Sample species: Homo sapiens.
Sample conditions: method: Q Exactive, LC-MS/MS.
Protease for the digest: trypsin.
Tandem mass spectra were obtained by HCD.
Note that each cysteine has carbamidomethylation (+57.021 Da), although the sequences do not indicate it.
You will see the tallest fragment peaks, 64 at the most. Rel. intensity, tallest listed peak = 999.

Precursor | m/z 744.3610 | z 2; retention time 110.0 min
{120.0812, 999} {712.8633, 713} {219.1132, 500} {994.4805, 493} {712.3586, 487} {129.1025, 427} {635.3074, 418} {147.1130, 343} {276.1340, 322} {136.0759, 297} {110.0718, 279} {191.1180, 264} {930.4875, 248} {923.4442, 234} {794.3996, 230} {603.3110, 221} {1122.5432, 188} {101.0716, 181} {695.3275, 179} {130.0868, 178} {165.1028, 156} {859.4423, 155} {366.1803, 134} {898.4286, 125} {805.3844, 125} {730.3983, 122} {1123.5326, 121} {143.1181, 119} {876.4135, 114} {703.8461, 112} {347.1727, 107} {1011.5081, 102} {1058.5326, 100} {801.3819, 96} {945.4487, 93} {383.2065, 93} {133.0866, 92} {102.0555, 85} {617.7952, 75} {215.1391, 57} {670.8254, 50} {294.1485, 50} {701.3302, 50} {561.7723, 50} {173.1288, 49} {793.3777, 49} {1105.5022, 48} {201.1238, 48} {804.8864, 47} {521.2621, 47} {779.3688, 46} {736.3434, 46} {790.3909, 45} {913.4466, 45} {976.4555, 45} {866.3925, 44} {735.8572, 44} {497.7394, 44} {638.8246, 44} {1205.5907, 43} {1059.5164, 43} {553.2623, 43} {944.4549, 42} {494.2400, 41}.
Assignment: FAFQAEVNRMM(+15.99)K
Est. probability: 0.90
Could also be: FAFQAEVNRM(+15.99)MK - 0.05
Molecular formula: C65H102N18O18S2
Calculated mass: 1486.7061 Da
Precursor error: +0.9 ppm
Share of listed intensity explained: 72%
Cleavages seen: 9 of 11
Source protein: Endoplasmin (HSP90B1, P14625)
Position in protein: 76-87
Protein's organism: Homo sapiens
Peak annotations (best match):
mz,ion
120.0812,imm(F)
712.8633,prec-CH4SO^2 iso1
219.1132,b2
994.4805,y8
712.3586,prec-CH4SO^2
129.1025,y1-H2O
635.3074,y10^2
147.1130,y1
276.1340,int. FQ
191.1180,a2
930.4875,y8-CH4SO
923.4442,y7
794.3996,y6
603.3110,y10-CH4SO^2
1122.5432,y9
101.0716,imm(Q)
695.3275,y5
130.0868,y1-NH3
859.4423,y7-CH4SO
366.1803,b3
730.3983,y6-CH4SO
347.1727,int. AFQ
102.0555,imm(E)
670.8254,y11^2
294.1485,y2
561.7723,y9^2
1105.5022,y9-NH3
497.7394,y8^2
638.8246,y11-CH4SO^2
553.2623,y9-NH3^2
494.2400,b4